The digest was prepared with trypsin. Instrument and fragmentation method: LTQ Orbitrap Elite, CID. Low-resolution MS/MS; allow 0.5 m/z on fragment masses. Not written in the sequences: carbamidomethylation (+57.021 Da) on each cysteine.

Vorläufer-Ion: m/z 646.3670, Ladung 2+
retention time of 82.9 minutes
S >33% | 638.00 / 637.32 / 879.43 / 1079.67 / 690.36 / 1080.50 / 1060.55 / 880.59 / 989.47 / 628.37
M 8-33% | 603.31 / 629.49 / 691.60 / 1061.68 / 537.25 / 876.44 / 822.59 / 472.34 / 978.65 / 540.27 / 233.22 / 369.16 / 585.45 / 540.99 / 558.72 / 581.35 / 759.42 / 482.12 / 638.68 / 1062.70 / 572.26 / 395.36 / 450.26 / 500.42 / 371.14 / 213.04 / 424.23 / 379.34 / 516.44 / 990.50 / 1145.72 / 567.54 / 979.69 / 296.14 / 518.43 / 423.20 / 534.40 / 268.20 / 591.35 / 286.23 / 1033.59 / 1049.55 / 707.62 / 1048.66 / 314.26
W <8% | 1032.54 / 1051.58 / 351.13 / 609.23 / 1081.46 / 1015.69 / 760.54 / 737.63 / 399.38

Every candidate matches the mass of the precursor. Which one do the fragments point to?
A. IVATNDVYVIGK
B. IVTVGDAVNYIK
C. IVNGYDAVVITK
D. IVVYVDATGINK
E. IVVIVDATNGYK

Option B: IVTVGDAVNYIK. The number of matched b and y ions is 5 for A, 13 for B, 4 for C, 6 for D and 4 for E.

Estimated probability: 99%
Peak assignments:
- 286.23: a3
- 314.26: b3
- 395.36: b4-H2O
- 537.25: y4
- 585.45: b6
- 637.32: parent-H2O²⁺
- 707.62: y6
- 737.63: b8-H2O
- 822.59: y7
- 879.43: y8
- 880.59: y8+i
- 978.65: y9
- 979.69: y9+i
- 1015.69: b10-NH3
- 1032.54: b10
- 1079.67: y10
- 1080.50: y10+i
- 1145.72: b11